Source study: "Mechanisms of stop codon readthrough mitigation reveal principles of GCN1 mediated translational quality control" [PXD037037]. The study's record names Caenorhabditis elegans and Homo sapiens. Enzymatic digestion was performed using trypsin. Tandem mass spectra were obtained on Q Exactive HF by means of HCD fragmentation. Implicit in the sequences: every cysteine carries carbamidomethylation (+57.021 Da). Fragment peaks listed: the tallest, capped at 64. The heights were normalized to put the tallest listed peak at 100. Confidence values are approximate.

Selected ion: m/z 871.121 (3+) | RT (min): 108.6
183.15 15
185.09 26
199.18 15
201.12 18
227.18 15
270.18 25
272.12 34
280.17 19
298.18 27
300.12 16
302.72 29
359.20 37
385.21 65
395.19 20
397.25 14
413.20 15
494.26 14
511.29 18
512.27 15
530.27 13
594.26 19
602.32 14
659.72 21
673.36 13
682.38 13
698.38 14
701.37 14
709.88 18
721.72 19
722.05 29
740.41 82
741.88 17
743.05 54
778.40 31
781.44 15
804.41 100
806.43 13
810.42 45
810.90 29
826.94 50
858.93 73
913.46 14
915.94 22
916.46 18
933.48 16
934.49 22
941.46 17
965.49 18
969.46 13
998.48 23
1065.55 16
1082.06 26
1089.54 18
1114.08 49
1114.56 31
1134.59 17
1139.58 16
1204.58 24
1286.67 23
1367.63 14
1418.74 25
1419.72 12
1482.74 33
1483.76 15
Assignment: LGVDPSLVNPHGGAVSIGHPIGM(ox)SGAR (90%)
PTMs: oxidation on M23
Share of listed intensity explained: 62%
Backbone bonds with an ion: 12 of 26
Source protein: Acetyl-CoA acetyltransferase homolog, mitochondrial (kat-1, Q22100)
Residues: 347-373
Taxon: Caenorhabditis elegans
Neutral mass: 2610.341 Da
Fragment annotation:
  270.18 b3
  272.12 internal-GVD
  280.17 internal-PSL-H2O
  298.18 internal-PSL
  300.12 internal-DPS
  385.21 b4
  397.25 internal-PSLV
  413.20 internal-DPSL
  511.29 internal-PSLVN
  530.27 y6-CH4SO
  594.26 y6
  682.38 b7
  698.38 b15-H2O 2+
  709.88 y16-CH4SO 2+
  740.41 y8-CH4SO
  741.88 y16 2+
  778.40 y17-CH4SO 2+
  781.44 b8
  804.41 y8
  810.42 y17 2+
  826.94 b18-H2O 2+
  858.93 y18 2+
  915.94 y19 2+
  933.48 y20-CH4SO 2+
  934.49 y10-CH4SO
  941.46 y9
  965.49 y20 2+
  998.48 y10
  1065.55 y22 2+
  1114.08 y23 2+
  1134.59 y12-CH4SO
  1418.74 y16-CH4SO
  1482.74 y16
  1483.76 b16-NH3